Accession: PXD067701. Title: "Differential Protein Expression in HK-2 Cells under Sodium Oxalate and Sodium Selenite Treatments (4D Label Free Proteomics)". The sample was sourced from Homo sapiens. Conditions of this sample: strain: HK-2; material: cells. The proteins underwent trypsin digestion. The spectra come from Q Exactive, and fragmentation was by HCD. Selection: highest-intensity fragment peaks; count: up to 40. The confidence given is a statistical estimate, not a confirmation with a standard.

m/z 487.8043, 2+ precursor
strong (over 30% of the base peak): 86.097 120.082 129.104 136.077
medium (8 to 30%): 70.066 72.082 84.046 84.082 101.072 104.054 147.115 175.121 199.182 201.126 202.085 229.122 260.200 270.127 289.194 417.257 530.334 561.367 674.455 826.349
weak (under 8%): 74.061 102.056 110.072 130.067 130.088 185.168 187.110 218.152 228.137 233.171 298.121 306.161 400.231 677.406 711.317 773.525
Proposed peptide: SNVLTLSLK
Conf.: secure
Not ruled out: none in contention
Chemical formula: C43H79N11O14
Calculated mass: 973.5808 Da
Matched intensity: 47%
Cleavages seen: 5 of 8
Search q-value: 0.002
Cleavage: one end was not made by the enzyme
Marked peaks:
147.115,y(1)
260.200,y(2)
561.367,y(5)
674.455,y(6)
773.525,y(7)
202.085,b(2)
129.104,y(1)-H2O
130.088,y(1)-NH3
72.082,immonium V
74.061,immonium T
84.082,immonium K-NH3
86.097,immonium L/I